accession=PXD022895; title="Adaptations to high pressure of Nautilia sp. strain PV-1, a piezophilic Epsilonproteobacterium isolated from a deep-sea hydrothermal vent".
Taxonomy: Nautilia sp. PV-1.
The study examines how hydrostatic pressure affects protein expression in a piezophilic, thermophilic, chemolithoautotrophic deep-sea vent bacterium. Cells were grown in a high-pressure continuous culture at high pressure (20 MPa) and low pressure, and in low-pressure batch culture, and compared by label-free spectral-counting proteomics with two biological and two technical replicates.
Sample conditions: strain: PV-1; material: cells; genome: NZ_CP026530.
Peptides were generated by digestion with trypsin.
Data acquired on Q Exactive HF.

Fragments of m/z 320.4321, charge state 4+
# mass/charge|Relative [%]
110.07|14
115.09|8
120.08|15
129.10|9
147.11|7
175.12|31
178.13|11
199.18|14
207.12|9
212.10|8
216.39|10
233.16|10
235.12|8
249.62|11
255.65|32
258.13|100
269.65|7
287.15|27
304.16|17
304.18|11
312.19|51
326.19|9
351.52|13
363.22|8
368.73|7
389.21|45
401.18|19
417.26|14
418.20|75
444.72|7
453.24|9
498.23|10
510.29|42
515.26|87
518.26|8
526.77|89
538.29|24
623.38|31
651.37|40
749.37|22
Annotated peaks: 175.12 (y1 +R), 304.16 (y2 +E), 418.20 (y3 +N), 515.26 (y4 +P), 258.13 (y4^2), 749.37 (y6 +PH), 453.24 (y7^2 +R), 526.77 (y8^2 +F), 351.52 (y8^3), 389.21 (y9^3 +I), 401.18 (y3-17), 498.23 (y4-17), 249.62 (y4-17^2), 444.72 (y7-17^2), 518.26 (y8-17^2), 199.18 (a2), 207.12 (PH-28 internal), 212.10 (PN internal), 235.12 (PH internal), 304.18 (FR internal), 417.26 (IFR internal), 538.29 (FRPH internal), 110.07 (imm H), 120.08 (imm F)
First choice: IIFRPHPNER
P(correct): 99%
Other candidates: none found
Modifications: none | Monoisotopic mass: 1277.6993 Da | Mass error: +0.0 ppm | Backbone bonds with an ion: 8 of 9 | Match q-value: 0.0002 | Protein match: Fibronectin, type III (NAMH_0516, B9L8H6) | Position in protein: 141-150 | Precursor neutral mass: 1277.699 Da